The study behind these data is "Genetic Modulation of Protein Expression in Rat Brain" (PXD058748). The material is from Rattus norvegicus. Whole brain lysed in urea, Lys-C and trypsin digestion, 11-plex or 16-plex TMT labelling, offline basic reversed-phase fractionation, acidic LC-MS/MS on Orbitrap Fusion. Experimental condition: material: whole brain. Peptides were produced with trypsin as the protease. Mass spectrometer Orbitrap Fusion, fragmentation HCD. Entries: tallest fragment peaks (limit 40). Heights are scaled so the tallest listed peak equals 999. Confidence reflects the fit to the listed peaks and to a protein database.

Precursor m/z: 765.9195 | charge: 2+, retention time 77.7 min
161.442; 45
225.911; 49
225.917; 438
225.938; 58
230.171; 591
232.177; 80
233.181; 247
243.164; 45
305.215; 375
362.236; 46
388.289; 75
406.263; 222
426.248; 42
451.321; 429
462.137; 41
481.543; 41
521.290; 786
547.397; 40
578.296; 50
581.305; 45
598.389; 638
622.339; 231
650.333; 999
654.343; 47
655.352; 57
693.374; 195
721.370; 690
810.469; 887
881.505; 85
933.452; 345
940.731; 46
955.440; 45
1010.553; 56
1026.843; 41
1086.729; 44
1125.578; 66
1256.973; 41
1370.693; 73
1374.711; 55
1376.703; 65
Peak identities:
* 305.215 = intact tag
* 406.263 = b1
* 451.321 = y1
* 521.290 = b2
* 598.389 = y2
* 622.339 = a3
* 650.333 = b3
* 693.374 = a4
* 721.370 = b4
* 810.469 = y4
* 881.505 = y5
* 933.452 = b6
* 1010.553 = y6
* 1125.578 = y7
Candidates, best first:
1. [TMTpro]-TDEAPDFK[TMTpro] [0.99]
Calculated monoisotopic mass: 1529.8223 Da | Mass error: +1.4 ppm | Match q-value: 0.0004 | Protein match: Intersectin-1 (Itsn1, Q9WVE9) | Measured neutral mass: 1529.824 Da